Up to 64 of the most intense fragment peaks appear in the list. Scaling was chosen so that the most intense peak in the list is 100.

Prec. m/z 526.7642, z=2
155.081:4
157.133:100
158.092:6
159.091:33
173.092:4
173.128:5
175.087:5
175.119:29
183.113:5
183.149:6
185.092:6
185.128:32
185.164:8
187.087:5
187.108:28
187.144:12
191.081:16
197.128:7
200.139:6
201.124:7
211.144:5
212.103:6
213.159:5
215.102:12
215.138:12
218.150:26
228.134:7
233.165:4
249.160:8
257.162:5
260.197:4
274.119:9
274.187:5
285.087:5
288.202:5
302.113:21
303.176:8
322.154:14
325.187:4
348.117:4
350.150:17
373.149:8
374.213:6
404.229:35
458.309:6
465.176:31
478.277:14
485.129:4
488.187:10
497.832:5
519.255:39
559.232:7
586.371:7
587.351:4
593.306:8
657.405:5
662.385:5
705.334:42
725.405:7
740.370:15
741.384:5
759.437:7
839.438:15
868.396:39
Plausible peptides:
- ALYWDWAK (99%)
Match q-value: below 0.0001
Protein: Probable branched-chain-amino-acid aminotransferase (SPO0388, Q5LXH5)
Neutral mass: 1051.514 Da
Order not shown by the fragments: A1-L2, A7-K8
Ions assigned:
155.081:4 = ?
157.133:100 = a_2
158.092:6 = ?
159.091:33 = imm W
173.092:4 = ?
173.128:5 = ?
175.087:5 = ?
175.119:29 = ?
183.113:5 = ?
183.149:6 = ?
185.092:6 = ?
185.128:32 = b_2
185.164:8 = ?
187.087:5 = ?
187.108:28 = ?
187.144:12 = ?
191.081:16 = ?
197.128:7 = ?
200.139:6 = y_2-H2O
201.124:7 = y_2-NH3
211.144:5 = ?
212.103:6 = ?
213.159:5 = ?
215.102:12 = ?
215.138:12 = ?
218.150:26 = y_2
228.134:7 = ?
233.165:4 = ?
249.160:8 = ?
257.162:5 = ?
260.197:4 = ?
274.119:9 = int(WD-CO)
274.187:5 = ?
285.087:5 = ?
288.202:5 = ?
302.113:21 = int(WD)
303.176:8 = ?
322.154:14 = int(YW-CO)
325.187:4 = ?
348.117:4 = ?
350.150:17 = int(YW)
373.149:8 = int(DWA)
374.213:6 = ?
404.229:35 = y_3
458.309:6 = ?
465.176:31 = int(YWD)
478.277:14 = ?
485.129:4 = ?
488.187:10 = ?
497.832:5 = ?
519.255:39 = y_4
559.232:7 = int(WDWA)
586.371:7 = ?
587.351:4 = ?
593.306:8 = ?
657.405:5 = ?
662.385:5 = ?
705.334:42 = y_5
725.405:7 = ?
740.370:15 = ?
741.384:5 = ?
759.437:7 = ?
839.438:15 = ?
868.396:39 = y_6

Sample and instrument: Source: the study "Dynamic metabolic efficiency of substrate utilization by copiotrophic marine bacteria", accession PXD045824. Organisms in this study: Alteromonas macleodii and Ruegeria pomeroyi DSS-3. Protease used: trypsin. Instrument for these spectra: Orbitrap Fusion.